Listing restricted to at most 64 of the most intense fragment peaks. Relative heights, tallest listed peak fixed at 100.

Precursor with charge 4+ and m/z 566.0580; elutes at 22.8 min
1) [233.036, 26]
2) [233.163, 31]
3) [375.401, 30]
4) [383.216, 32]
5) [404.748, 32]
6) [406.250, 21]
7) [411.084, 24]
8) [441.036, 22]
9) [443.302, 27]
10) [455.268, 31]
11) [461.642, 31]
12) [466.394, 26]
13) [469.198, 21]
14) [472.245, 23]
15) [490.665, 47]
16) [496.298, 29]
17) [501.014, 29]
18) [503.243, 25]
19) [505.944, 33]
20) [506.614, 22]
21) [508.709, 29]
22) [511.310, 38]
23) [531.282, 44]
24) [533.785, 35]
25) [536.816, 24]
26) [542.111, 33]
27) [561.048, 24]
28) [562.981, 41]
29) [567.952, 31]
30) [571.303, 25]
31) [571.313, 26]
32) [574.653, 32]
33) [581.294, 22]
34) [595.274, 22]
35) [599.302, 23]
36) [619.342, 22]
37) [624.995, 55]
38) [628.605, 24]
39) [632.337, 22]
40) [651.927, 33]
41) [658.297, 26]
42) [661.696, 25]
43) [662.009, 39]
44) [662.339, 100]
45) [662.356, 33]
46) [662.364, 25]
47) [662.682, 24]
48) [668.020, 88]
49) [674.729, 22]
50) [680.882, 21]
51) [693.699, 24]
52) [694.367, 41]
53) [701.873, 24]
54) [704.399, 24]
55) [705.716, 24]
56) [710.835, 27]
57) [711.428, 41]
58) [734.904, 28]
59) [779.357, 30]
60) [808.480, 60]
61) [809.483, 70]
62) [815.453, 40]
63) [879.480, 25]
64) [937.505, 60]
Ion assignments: {"383.216": "y3", "496.298": "y4", "711.428": "y6", "808.480": "y7", "404.748": "y7++", "455.268": "y8++", "701.873": "y12++", "505.944": "y13+++", "879.480": "y15++", "624.995": "y16+++", "501.014": "y17++++", "571.313": "y10-H2O++", "233.163": "a2"}
Best hit: FLQDEIIDKSYTPSKIRHA, confident
Formula: C102H161N27O31
Share of listed intensity explained: 21%
Cleavages seen: 10 of 18
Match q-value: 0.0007
From protein: Sorting nexin-3 (Snx3, O70492)
Location: 144-162
Precursor neutral mass: 2260.203 Da

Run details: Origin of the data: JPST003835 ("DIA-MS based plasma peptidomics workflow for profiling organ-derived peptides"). The analysed material came from Mus musculus. Conditions of this sample: material: plasma; extract: endogenous peptide extract. No protease was added before measurement. Instrument: timsTOF HT.